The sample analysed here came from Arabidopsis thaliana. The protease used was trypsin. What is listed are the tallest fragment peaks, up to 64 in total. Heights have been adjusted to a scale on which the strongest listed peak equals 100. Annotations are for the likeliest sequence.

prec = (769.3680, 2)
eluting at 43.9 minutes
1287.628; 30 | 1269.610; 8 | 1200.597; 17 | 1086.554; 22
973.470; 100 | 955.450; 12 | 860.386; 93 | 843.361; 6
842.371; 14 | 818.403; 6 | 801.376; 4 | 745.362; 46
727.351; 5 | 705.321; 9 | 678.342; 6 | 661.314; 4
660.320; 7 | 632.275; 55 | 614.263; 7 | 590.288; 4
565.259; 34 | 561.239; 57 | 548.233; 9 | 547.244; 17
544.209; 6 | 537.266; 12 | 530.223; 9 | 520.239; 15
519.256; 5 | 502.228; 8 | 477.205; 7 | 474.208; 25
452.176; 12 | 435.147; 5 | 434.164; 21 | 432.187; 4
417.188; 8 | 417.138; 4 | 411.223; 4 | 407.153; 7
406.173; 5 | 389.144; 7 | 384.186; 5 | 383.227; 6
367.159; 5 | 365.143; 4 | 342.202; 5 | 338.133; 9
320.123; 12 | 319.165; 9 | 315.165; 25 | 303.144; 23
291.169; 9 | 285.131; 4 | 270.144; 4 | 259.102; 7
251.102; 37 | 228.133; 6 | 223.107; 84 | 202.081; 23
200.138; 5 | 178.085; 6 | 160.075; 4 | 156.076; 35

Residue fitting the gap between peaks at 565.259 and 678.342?
That is a gap of 113.083, so it matches leucine or isoleucine (L/I) (residue mass 113.084).

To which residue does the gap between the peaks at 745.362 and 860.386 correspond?
They sit 115.024 apart, and that matches aspartate (D) (residue mass 115.027).

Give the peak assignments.
156.076 y1; 200.138 int NL-CO; 202.081 int SN; 223.107 a2; 228.133 int NL; 251.102 b2; 259.102 int SGN; 285.131 y2-H2O; 303.144 y2; 315.165 int SNL; 320.123 b3-H2O; 338.133 b3; 342.202 int LLD; 365.143 int YSN; 406.173 int SGNF; 417.188 y3; 434.164 b4-H2O; 435.147 b4-NH3; 452.176 b4; 474.208 y4; 537.266 a5; 544.209 y5-NH3; 547.244 b5-H2O; 548.233 b5-NH3; 561.239 y5; 565.259 b5; 614.263 y6-H2O; 632.275 y6; 661.314 b6-NH3; 678.342 b6; 727.351 y7-H2O; 745.362 y7; 842.371 y8-H2O; 843.361 y8-NH3; 860.386 y8; 973.470 y9; 1086.554 y10; 1200.597 y11; 1269.610 y12-H2O; 1287.628 y12

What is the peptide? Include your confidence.
SYSNLLDLASGNFH
Match confidence: 99%